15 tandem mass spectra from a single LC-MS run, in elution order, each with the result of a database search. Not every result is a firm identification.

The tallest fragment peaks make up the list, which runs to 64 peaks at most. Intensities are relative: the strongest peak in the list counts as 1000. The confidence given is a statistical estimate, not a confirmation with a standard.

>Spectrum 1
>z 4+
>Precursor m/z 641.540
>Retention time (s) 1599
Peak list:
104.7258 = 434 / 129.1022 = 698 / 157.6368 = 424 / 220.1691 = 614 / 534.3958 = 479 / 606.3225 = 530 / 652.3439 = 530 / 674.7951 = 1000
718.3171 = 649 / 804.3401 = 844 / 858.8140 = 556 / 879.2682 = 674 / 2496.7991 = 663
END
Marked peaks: 129.1022 [y1-H2O], 674.7951 [y12++], 718.3171 [y13++]
Likeliest peptide: KPKEESEEGNSAESAAEERDQDK
Confidence in the match: 0.60
Alternative assignments: none

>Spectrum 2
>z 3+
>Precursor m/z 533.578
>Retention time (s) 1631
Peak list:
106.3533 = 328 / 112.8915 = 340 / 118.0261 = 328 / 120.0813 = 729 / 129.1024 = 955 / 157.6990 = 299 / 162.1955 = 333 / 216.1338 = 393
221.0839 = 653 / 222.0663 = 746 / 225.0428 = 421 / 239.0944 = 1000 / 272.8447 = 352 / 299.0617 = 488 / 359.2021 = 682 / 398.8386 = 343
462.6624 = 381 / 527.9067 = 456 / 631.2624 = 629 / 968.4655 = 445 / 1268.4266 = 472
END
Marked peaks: 120.0813 [immonium F], 359.2021 [y3], 527.9067 [parent-NH3+++], 631.2624 [b5], 968.4655 [y8]
Likeliest peptide: RDETEC(cam)SFSKPSR
Confidence in the match: 0.60
Alternative assignments: none

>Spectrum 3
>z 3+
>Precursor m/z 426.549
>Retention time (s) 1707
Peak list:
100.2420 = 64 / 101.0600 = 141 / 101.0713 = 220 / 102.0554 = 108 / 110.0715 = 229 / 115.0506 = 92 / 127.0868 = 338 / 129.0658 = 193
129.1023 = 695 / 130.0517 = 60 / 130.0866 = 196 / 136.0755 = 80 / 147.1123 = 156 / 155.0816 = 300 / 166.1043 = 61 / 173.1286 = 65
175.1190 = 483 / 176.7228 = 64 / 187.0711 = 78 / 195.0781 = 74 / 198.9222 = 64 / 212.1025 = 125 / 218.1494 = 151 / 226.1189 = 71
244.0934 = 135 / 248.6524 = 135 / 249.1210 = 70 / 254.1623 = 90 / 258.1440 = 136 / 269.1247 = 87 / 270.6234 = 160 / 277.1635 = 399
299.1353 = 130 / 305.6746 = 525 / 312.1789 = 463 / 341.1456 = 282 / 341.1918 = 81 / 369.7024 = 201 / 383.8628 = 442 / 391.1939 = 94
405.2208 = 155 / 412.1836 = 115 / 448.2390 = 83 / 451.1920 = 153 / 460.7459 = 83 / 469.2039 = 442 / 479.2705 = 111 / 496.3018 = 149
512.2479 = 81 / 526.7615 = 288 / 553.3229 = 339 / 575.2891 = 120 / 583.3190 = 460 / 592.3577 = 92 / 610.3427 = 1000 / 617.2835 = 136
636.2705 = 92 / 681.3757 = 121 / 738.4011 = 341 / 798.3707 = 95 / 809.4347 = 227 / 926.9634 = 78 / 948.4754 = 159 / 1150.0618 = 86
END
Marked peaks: 101.0713 [a2], 102.0554 [immonium E], 110.0715 [immonium H], 115.0506 [internal GG], 127.0868 [internal GP-CO], 129.0658 [b2], 155.0816 [internal GP], 175.1190 [y1], 187.0711 [internal GE], 212.1025 [internal GPG], 226.1189 [b3], 244.0934 [internal GGE], 248.6524 [y4++], 269.1247 [internal GPGG], 277.1635 [y5++], 305.6746 [y6++], 312.1789 [y2], 341.1456 [internal PGGE], 341.1918 [y7++], 369.7024 [y8++], 383.8628 [y13+++], 405.2208 [y9++], 412.1836 [internal PGGEA], 451.1920 [b6-H2O], 460.7459 [y10-H2O++], 469.2039 [b6], 479.2705 [y4-NH3], 496.3018 [y4], 526.7615 [y12++], 553.3229 [y5], 575.2891 [y13++], 610.3427 [y6], 681.3757 [y7], 738.4011 [y8], 809.4347 [y9]
Likeliest peptide: AGPGGEAGAGGALHR
Confidence in the match: 0.99
Alternative assignments: none
Calculated mass: 1276.6272 Da
Share of listed intensity explained: 69%

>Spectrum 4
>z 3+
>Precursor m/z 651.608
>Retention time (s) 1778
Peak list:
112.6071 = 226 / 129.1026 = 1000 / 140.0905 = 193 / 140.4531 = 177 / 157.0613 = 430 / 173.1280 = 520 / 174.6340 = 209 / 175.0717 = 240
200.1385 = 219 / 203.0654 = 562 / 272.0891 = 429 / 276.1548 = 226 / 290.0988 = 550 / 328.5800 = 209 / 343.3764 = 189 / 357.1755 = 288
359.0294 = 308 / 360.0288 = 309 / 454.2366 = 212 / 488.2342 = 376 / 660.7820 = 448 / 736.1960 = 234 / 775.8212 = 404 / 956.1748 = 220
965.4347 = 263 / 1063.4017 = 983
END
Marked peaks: 175.0717 [a2], 203.0654 [b2], 272.0891 [b3-H2O], 290.0988 [b3], 488.2342 [internal TEKE], 660.7820 [y11++], 775.8212 [y13++], 1063.4017 [y9]
Likeliest peptide: SDSITEKEPEGDC(cam)SQDR
Confidence in the match: 0.90
Alternative assignments: none
Calculated mass: 1951.8065 Da
Share of listed intensity explained: 42%

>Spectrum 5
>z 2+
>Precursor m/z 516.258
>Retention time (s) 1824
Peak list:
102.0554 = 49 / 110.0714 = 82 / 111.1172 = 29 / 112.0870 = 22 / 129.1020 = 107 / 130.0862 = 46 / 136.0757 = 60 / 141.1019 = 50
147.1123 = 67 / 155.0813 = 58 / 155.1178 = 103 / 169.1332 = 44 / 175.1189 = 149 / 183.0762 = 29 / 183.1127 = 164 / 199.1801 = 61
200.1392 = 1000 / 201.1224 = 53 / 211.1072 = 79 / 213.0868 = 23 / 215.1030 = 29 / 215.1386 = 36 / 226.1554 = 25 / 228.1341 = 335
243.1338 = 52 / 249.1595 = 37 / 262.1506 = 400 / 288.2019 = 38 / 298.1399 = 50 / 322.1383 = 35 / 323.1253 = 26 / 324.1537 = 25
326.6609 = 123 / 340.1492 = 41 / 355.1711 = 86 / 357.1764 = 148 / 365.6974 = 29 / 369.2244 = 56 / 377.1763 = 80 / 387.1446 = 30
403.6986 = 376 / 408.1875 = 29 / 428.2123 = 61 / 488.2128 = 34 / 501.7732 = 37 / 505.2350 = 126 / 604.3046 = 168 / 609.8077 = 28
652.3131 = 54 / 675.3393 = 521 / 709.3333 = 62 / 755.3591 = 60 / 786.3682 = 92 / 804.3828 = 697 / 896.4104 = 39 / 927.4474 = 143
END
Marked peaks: 102.0554 [immonium E], 112.0870 [immonium R-NH3], 175.1189 [y1], 200.1392 [a2], 211.1072 [b2-NH3], 215.1386 [internal LE-CO], 228.1341 [b2], 243.1338 [internal LE], 262.1506 [y2], 340.1492 [b3-NH3], 357.1764 [b3], 377.1763 [y3], 428.2123 [b4], 488.2128 [y4-NH3], 505.2350 [y4], 604.3046 [y5], 675.3393 [y6], 786.3682 [y7-H2O], 804.3828 [y7]
Likeliest peptide: NLEAVQDSR
Confidence in the match: 0.99
Alternative assignments: none
Calculated mass: 1030.5043 Da
Share of listed intensity explained: 63%

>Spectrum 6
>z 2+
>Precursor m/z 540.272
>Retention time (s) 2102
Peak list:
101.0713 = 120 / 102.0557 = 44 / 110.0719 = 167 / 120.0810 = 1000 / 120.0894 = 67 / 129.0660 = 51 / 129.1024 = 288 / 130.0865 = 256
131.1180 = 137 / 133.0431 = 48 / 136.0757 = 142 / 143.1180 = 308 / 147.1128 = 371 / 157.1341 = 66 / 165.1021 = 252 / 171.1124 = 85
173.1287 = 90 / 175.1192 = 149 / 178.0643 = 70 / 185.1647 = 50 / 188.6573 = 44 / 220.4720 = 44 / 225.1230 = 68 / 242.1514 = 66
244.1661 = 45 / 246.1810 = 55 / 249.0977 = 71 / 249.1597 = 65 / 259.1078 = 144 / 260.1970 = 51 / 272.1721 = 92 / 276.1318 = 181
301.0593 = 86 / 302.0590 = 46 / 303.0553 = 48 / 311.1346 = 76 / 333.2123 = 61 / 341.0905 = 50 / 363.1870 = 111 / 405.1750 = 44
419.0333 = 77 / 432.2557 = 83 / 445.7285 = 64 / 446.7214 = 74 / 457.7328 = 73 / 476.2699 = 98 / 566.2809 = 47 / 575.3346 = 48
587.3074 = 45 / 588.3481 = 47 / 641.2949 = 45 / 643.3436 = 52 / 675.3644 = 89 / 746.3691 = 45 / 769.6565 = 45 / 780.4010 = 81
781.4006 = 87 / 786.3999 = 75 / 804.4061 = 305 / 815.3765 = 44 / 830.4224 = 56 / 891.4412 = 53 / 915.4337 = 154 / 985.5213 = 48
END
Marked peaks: 101.0713 [immonium Q], 102.0557 [immonium E], 120.0810 [immonium F], 129.1024 [y1-H2O], 130.0865 [y1-NH3], 147.1128 [y1], 259.1078 [b2-NH3], 276.1318 [b2], 363.1870 [y3], 405.1750 [b3], 457.7328 [y8-H2O++], 476.2699 [y4], 675.3644 [y6], 786.3999 [y7-H2O], 804.4061 [y7]
Likeliest peptide: FQEAQLSEK
Confidence in the match: 0.99
Alternative assignments: none
Calculated mass: 1078.5295 Da
Share of listed intensity explained: 45%

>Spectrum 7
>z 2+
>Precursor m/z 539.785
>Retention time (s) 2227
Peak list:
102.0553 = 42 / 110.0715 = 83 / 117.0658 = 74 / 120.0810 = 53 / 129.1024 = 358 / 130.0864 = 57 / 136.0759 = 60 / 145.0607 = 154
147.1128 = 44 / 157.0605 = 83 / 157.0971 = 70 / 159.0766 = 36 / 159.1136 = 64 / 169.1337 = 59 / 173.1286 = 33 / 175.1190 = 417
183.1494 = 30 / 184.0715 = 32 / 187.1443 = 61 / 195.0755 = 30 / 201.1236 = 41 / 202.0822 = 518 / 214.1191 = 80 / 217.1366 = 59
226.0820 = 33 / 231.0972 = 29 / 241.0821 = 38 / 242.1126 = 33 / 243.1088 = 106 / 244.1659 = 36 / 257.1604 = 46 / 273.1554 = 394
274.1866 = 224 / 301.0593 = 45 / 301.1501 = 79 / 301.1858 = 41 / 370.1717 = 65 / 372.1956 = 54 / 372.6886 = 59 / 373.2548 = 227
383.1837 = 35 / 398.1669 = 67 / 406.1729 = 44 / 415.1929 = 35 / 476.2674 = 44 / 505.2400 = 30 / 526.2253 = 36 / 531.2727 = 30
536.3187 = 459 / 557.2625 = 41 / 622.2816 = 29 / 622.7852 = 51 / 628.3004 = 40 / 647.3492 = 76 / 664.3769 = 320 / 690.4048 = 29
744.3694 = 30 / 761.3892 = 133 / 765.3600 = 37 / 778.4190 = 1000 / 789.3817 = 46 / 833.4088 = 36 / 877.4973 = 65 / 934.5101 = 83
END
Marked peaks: 117.0658 [a2], 129.1024 [internal GV-CO], 136.0759 [immonium Y], 145.0607 [b2], 157.0971 [internal GV], 175.1190 [y1], 184.0715 [b3-H2O], 202.0822 [b3], 214.1191 [internal VN], 243.1088 [internal NQ], 257.1604 [y2-NH3], 273.1554 [a4], 274.1866 [y2], 301.1501 [b4], 373.2548 [y3], 398.1669 [b5-NH3], 406.1729 [internal NQY], 415.1929 [b5], 505.2400 [internal VNQY], 526.2253 [b6-NH3], 531.2727 [parent-NH3++], 536.3187 [y4], 647.3492 [y5-NH3], 664.3769 [y5], 761.3892 [y6-NH3], 778.4190 [y6], 934.5101 [y8]
Likeliest peptide: SGGVNQYVVR
Confidence in the match: 0.99
Alternative assignments: none
Calculated mass: 1077.5567 Da
Share of listed intensity explained: 75%

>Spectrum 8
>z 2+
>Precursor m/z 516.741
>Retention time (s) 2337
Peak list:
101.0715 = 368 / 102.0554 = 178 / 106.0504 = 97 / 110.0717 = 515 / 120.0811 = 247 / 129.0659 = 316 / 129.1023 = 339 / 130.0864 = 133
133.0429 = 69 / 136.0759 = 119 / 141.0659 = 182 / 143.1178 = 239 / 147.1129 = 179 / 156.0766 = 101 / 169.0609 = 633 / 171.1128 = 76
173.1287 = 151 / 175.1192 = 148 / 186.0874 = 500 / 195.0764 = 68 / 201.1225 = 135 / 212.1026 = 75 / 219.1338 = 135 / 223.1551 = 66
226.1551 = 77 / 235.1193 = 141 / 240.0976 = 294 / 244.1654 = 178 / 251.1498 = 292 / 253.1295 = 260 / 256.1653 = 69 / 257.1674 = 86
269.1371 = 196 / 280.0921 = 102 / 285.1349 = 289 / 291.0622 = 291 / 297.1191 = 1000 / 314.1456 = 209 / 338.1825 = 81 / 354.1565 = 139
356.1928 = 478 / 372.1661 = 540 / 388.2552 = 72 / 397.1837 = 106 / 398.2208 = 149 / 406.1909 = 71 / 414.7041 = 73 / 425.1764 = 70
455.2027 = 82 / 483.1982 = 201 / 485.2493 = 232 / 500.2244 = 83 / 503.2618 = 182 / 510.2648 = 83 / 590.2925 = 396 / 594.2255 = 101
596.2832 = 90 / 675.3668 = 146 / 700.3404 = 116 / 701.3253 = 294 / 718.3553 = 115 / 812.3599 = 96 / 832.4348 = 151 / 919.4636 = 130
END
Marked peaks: 101.0715 [immonium Q], 102.0554 [a1], 106.0504 [y1], 110.0717 [immonium H], 120.0811 [immonium F], 169.0609 [b2-H2O], 201.1225 [y2-H2O], 219.1338 [y2], 297.1191 [b3-H2O], 314.1456 [internal GQQ], 338.1825 [y3-H2O], 354.1565 [internal SFH-H2O], 356.1928 [y3], 372.1661 [internal SFH], 398.2208 [internal FHL], 414.7041 [y7-H2O++], 425.1764 [b4-H2O], 485.2493 [y4-H2O], 500.2244 [internal QSFH], 503.2618 [y4], 590.2925 [y5], 700.3404 [y6-H2O], 701.3253 [y6-NH3], 718.3553 [y6]
Likeliest peptide: EGQQSFHLS
Confidence in the match: 0.99
Alternative assignments: none
Calculated mass: 1031.4672 Da
Share of listed intensity explained: 50%

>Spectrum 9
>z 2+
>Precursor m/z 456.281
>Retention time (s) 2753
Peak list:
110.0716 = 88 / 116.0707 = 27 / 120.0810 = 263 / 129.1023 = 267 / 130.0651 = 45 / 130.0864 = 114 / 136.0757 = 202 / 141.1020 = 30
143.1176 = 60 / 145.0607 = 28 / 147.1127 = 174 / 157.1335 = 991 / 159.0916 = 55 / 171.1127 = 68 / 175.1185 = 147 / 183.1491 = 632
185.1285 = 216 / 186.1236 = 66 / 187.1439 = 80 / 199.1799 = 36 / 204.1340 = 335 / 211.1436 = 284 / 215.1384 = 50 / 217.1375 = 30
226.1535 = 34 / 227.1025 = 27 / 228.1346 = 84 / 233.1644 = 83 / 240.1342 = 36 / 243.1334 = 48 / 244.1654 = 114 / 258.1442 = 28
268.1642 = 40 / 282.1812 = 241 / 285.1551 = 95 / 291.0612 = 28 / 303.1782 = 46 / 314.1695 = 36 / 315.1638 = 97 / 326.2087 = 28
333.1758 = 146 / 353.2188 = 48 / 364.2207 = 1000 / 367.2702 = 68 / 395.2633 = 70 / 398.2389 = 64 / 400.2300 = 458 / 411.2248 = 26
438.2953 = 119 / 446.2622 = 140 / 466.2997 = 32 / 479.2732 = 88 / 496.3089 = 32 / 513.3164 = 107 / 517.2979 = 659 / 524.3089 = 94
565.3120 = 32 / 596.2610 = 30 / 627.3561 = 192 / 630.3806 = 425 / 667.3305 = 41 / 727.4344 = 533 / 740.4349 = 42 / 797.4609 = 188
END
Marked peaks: 129.1023 [y1-H2O], 130.0864 [y1-NH3], 147.1127 [y1], 157.1335 [a2], 183.1491 [internal IP-CO], 185.1285 [b2], 186.1236 [y2-H2O], 204.1340 [y2], 211.1436 [internal IP], 215.1384 [internal LE-CO], 243.1334 [internal LE], 282.1812 [b3], 314.1695 [internal ALE], 315.1638 [y3-H2O], 333.1758 [y3], 364.2207 [y7++], 367.2702 [a4], 395.2633 [b4], 446.2622 [y4], 466.2997 [b5], 517.2979 [y5], 524.3089 [internal PLALE], 630.3806 [y6], 727.4344 [y7]
Likeliest peptide: AIPLALEGK
Confidence in the match: 0.99
Alternative assignments: none
Calculated mass: 910.5488 Da
Share of listed intensity explained: 67%

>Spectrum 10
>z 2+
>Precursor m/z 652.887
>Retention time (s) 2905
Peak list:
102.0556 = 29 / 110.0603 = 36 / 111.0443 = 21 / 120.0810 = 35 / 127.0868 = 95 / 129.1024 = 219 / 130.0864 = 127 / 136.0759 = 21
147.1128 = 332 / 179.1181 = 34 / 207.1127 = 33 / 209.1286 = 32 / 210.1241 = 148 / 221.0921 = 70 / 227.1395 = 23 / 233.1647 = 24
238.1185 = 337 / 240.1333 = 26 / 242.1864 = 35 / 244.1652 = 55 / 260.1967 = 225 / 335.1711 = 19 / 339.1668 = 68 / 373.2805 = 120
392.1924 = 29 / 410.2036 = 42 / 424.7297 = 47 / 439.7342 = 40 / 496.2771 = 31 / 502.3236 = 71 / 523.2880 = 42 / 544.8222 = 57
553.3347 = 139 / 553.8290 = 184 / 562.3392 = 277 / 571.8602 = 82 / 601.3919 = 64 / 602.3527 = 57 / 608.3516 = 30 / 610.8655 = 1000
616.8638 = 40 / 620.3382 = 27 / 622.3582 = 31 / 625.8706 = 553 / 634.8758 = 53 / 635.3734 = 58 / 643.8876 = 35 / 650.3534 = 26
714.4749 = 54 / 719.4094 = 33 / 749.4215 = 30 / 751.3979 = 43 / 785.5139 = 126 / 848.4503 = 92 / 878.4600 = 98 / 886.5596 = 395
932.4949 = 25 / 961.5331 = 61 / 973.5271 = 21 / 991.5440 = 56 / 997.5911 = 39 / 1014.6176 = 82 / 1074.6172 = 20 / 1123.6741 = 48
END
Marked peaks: 129.1024 [y1-H2O], 130.0864 [y1-NH3], 136.0759 [immonium Y], 147.1128 [y1], 209.1286 [b2-NH3], 242.1864 [y2-H2O], 260.1967 [y2], 373.2805 [y3], 523.2880 [b9++], 932.4949 [b8]
Likeliest peptide: KPMIYDIALLK
Confidence in the match: 0.90
Alternative assignments: none
Calculated mass: 1303.7574 Da
Share of listed intensity explained: 18%

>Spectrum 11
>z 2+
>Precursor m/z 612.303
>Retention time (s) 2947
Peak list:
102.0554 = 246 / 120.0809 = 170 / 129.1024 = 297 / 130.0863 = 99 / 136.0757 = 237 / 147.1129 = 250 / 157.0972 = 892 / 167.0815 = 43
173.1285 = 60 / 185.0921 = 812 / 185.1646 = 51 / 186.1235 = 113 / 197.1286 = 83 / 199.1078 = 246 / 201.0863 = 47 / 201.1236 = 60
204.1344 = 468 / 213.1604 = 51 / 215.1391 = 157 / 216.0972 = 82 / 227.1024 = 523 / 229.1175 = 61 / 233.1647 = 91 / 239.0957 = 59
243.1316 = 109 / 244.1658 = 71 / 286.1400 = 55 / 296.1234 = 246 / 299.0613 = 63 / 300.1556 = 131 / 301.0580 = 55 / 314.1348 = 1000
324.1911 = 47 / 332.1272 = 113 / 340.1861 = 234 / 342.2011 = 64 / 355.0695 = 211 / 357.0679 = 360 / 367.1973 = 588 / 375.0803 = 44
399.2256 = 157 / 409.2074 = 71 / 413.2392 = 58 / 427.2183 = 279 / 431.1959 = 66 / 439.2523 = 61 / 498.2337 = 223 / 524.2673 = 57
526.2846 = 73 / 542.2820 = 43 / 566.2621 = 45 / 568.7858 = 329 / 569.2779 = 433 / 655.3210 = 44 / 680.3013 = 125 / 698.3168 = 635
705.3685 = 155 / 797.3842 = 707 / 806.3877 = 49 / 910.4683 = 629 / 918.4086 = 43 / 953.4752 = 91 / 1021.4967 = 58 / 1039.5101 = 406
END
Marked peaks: 102.0554 [immonium E], 129.1024 [y1-H2O], 130.0863 [y1-NH3], 136.0757 [immonium Y], 147.1129 [y1], 157.0972 [a2], 167.0815 [b2-H2O], 185.0921 [b2], 185.1646 [internal LV-CO], 186.1235 [y2-H2O], 199.1078 [internal PE-CO], 201.0863 [internal EA], 201.1236 [internal VE-CO], 204.1344 [y2], 213.1604 [internal LV], 215.1391 [internal EL-CO], 227.1024 [internal PE], 229.1175 [internal VE], 243.1316 [internal EL], 286.1400 [a3], 296.1234 [b3-H2O], 300.1556 [internal VEA], 314.1348 [b3], 324.1911 [internal ELV-H2O], 332.1272 [internal EAM], 340.1861 [internal PEL], 342.2011 [internal ELV], 367.1973 [y3], 399.2256 [a4], 409.2074 [b4-H2O], 413.2392 [internal LVEA], 427.2183 [b4], 431.1959 [internal VEAM], 439.2523 [internal PELV], 498.2337 [y4], 526.2846 [b5], 568.7858 [y10++], 569.2779 [y5], 680.3013 [y6-H2O], 698.3168 [y6], 797.3842 [y7], 910.4683 [y8], 1021.4967 [y9-H2O], 1039.5101 [y9]
Likeliest peptide: SPELVEAMYGK
Confidence in the match: 0.99
Alternative assignments: none
Calculated mass: 1222.5904 Da
Share of listed intensity explained: 86%

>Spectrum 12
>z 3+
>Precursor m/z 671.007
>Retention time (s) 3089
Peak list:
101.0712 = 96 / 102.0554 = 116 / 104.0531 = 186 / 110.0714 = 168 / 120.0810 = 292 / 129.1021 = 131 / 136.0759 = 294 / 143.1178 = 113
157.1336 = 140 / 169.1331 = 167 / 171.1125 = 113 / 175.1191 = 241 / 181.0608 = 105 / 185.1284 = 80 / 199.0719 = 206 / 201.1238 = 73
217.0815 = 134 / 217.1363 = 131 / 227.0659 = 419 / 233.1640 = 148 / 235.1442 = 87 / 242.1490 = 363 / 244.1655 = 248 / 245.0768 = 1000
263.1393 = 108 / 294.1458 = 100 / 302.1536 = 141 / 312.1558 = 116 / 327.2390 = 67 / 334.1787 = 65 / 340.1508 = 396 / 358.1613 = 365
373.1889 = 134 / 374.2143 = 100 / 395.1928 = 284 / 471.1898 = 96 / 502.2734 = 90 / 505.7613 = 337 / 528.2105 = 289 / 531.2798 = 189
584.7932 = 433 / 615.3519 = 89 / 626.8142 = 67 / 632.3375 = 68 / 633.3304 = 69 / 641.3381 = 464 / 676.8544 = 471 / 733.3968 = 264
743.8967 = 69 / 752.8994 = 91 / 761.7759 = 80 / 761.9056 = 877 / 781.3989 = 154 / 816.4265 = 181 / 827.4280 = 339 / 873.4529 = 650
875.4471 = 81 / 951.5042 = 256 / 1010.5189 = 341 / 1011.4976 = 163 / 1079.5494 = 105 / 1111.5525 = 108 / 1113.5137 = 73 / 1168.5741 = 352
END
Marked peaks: 101.0712 [immonium Q], 102.0554 [a1], 104.0531 [immonium M], 110.0714 [immonium H], 143.1178 [internal GL-CO], 157.1336 [internal LA-CO], 171.1125 [internal GL], 175.1191 [y1], 185.1284 [internal LA], 217.0815 [a2], 227.0659 [b2-H2O], 242.1490 [internal IQ], 245.0768 [b2], 302.1536 [internal LMG], 340.1508 [b3-H2O], 358.1613 [b3], 373.1889 [internal MGLA], 374.2143 [y3], 471.1898 [b4-H2O], 502.2734 [y4], 505.7613 [y9++], 528.2105 [b5-H2O], 584.7932 [y11++], 615.3519 [y5], 632.3375 [y12-H2O++], 641.3381 [y12++], 676.8544 [y13++], 733.3968 [y14++], 752.8994 [y15-H2O++], 761.9056 [y15++], 816.4265 [y7], 827.4280 [y16++], 873.4529 [y8], 875.4471 [y17-NH3++], 1010.5189 [y9], 1111.5525 [y10], 1168.5741 [y11]
Likeliest peptide: EDLMGLAIGTHGSNIQQAR
Confidence in the match: 0.99
Alternative assignments: none
Calculated mass: 2009.9953 Da
Share of listed intensity explained: 72%

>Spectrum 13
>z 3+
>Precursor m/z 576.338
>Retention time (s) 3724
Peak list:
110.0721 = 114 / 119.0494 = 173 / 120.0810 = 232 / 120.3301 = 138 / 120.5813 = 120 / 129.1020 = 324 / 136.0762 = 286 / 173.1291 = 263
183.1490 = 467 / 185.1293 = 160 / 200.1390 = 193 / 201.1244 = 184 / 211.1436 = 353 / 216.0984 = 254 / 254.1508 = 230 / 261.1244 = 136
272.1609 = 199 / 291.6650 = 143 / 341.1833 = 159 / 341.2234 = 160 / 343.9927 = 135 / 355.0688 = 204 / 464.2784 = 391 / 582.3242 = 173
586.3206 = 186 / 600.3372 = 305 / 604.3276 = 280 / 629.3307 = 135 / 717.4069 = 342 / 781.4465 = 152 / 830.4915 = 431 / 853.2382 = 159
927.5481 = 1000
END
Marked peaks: 129.1020 [y1-H2O], 173.1291 [a2], 183.1490 [internal PL-CO], 185.1293 [internal AL], 201.1244 [b2], 211.1436 [internal PL], 216.0984 [internal SQ], 254.1508 [b3-H2O], 272.1609 [b3], 464.2784 [y8++], 582.3242 [b6-H2O], 586.3206 [y5-H2O], 600.3372 [b6], 604.3276 [y5], 717.4069 [y6], 830.4915 [y7], 927.5481 [y8]
Likeliest peptide: LSALSQVTPLLTNIEK
Confidence in the match: 0.90
Alternative assignments: none
Calculated mass: 1725.9877 Da
Share of listed intensity explained: 68%

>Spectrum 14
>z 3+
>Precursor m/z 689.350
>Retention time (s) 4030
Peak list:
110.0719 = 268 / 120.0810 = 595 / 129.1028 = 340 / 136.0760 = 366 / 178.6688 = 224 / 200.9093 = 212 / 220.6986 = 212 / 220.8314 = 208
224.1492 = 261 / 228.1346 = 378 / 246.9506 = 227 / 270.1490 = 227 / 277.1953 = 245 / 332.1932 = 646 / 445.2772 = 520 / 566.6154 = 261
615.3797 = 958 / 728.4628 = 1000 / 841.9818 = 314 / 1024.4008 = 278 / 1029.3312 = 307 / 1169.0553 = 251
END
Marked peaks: 110.0719 [immonium H], 120.0810 [immonium F], 129.1028 [y1-H2O], 136.0760 [immonium Y], 228.1346 [internal QV], 332.1932 [y3], 445.2772 [y4], 615.3797 [y6], 728.4628 [y7], 1024.4008 [b8]
Likeliest peptide: YEHFSSC(cam)LSQVLGLLNAK
Confidence in the match: 0.90
Alternative assignments: none
Calculated mass: 2065.0303 Da
Share of listed intensity explained: 64%

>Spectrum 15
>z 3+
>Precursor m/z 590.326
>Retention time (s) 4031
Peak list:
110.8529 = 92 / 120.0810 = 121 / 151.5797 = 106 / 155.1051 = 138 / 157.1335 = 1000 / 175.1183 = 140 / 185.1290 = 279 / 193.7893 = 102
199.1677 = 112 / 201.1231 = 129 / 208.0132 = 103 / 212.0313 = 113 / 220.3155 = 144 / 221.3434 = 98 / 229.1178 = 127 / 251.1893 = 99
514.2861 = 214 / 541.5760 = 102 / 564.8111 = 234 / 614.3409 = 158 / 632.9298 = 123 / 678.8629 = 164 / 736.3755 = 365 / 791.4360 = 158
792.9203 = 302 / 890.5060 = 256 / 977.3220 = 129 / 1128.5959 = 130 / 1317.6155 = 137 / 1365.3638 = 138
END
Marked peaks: 120.0810 [immonium F], 157.1335 [a2], 175.1183 [y1], 185.1290 [b2], 201.1231 [internal VT], 229.1178 [internal LD], 514.2861 [y8++], 564.8111 [y9++], 614.3409 [y10++], 678.8629 [y11++], 736.3755 [y12++], 791.4360 [y6], 792.9203 [y13++], 890.5060 [y7], 1128.5959 [y9]
Likeliest peptide: AILDEVTHVQDLFLR
Confidence in the match: 0.99
Alternative assignments: none
Calculated mass: 1767.9519 Da
Share of listed intensity explained: 69%

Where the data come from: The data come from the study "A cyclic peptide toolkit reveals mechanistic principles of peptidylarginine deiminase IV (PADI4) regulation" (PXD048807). Organism: Mus musculus. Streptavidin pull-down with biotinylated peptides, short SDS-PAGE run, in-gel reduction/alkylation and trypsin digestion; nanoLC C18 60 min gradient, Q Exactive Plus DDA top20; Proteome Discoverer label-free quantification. Sample conditions: strain: E14 mouse embryonic stem cells; material: cell lysate; genotype: stable expression of human PADI4; extract: cyclic peptide pull-down. The proteins underwent trypsin digestion. Peptides were fragmented with HCD.